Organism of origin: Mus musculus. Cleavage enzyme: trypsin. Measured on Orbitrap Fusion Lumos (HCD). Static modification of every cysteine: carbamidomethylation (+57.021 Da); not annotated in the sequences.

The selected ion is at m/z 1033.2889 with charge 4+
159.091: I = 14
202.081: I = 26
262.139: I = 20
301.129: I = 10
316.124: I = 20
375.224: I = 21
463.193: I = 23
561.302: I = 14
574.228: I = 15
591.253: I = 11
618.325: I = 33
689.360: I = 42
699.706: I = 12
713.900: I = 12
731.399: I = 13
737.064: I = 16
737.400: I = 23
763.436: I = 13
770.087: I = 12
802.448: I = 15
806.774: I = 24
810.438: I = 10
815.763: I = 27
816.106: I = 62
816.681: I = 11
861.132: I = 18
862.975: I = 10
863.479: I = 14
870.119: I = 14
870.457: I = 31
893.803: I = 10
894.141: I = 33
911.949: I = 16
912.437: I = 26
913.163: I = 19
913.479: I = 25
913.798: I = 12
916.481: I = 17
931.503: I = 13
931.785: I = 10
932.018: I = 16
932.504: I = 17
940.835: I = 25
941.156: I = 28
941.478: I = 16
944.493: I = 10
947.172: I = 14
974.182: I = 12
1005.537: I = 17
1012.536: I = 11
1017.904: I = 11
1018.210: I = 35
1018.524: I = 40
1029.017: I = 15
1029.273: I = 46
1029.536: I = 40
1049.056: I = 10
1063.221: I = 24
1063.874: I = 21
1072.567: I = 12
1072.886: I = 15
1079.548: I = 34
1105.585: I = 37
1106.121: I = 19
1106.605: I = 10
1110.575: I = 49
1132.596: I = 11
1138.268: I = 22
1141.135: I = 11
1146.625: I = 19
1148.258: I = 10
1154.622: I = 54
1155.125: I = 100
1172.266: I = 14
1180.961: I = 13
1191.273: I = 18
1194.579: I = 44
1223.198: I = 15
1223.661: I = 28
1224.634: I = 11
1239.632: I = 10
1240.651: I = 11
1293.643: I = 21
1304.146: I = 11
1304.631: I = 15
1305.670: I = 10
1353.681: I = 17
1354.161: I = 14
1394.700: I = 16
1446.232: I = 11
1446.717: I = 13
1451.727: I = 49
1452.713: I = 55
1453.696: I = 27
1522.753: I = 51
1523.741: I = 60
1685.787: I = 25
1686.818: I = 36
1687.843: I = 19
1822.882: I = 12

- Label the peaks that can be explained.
  262.139,y2 +DK
375.224,y3 +L
561.302,y4 +W
618.325,y5 +G
689.360,y6 +A
802.448,y7 +I
916.481,y8 +N
1079.548,y9 +Y
1194.579,y10 +D
1293.643,y11 +V
1394.700,y12 +T
1451.727,y13 +G
1522.753,y14 +A
1685.787,y15 +Y
1822.882,y16 +H
911.949,y16++
1105.585,y30+++
202.081,b2 +SN
316.124,b3 +N
463.193,b4 +F
591.253,b5 +Q
944.493,b8 +KPK
862.975,b16++
931.503,b17++ +H
737.064,b20+++ +FSL
1154.622,b21++ +V
770.087,b21+++
815.763,b22+++ +H
870.119,b23+++ +Y
893.803,b24+++ +A
574.228,b5-NH3
1223.661,b11-NH3
1029.017,p-NH3++++
159.091,immonium W
737.400,b20+++ M+1
863.479,b16++ M+1
870.457,b23+++ M+1
1029.273,p-NH3++++ M+1
1155.125,b21++ M+1

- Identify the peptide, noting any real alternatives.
  SNNFQKPKPAKGKVEAHFSLVHYAGTVDYNIAGWLDK
Certainty: high
Alternatives: none

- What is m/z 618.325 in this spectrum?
  m/z 618.325 is assigned as y5, that is, the last 5 residues (GWLDK), charge 1+.

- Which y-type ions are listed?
  y2, y3, y4, y5, y6, y7, y8, y9, y10, y11, y12, y13, y14, y15, y16 and y30.

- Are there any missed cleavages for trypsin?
  n = 2; after K11 and K13.

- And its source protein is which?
  Myosin-1 (Myh1, Q5SX40), residues 563 to 599.